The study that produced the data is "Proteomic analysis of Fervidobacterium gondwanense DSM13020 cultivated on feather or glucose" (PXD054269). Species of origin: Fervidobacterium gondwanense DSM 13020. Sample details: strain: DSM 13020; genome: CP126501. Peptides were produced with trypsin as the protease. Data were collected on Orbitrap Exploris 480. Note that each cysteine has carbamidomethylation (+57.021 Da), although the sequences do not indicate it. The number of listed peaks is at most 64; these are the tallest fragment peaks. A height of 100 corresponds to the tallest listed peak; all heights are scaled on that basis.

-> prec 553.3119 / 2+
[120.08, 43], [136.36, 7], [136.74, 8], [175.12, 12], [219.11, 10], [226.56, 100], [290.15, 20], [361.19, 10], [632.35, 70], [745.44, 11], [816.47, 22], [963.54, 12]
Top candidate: AAFALPNFVR
Chance of being right: 99%
Modifications: none; Molecular formula: C53H80N14O12; Calculated monoisotopic mass: 1104.6080 Da; Bonds covered: 5 of 9; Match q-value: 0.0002; Species: Fervidobacterium gondwanense; Precursor neutral mass: 1104.609 Da; Order not fixed by the main ion series: P6-V9
Fragment matches:
* 632.35 = y(5)+
* 120.08 = imm F
* 816.47 = y(7)+
* 290.15 = b(3)+
* 963.54 = y(8)+
* 175.12 = y(1)+
* 745.44 = y(6)+
* 361.19 = b(4)+
* 219.11 = internal-AF